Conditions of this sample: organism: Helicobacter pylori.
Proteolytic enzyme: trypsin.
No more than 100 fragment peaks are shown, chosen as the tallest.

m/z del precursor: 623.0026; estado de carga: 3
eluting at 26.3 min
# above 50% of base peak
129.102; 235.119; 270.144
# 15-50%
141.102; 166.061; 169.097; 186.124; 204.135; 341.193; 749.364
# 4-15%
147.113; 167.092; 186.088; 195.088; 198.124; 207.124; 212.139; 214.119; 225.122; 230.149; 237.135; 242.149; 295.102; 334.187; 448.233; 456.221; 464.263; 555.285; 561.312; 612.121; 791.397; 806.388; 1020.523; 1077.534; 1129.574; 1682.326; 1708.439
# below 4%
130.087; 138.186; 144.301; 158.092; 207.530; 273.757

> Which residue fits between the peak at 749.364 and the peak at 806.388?
The gap equals 57.024 and corresponds to glycine (G), which has a residue mass of 57.021.

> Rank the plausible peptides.
- TKPHVNIGTIGH[Carbamidomethyl]VDHGK	probable

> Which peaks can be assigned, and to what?
y1-H2O = 129.10, y1-NH3 = 130.09, y1 = 147.11, y2-H2O = 186.12, y2 = 204.14, b2-H2O = 212.14, b2 = 230.15, PHV internal = 334.19, y3 = 341.19, PHVN internal = 448.23, y4 = 456.22, b4 = 464.26, y5 = 555.29, PHVNI internal = 561.31, y6 = 749.36, y7 = 806.39, y9 = 1020.52, y10 = 1077.53

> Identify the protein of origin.
Elongation factor Tu (tuf, P56003, Helicobacter pylori), residues 9 to 25.

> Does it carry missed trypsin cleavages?
Missed sites: 0.

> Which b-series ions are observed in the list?
b2 and b4.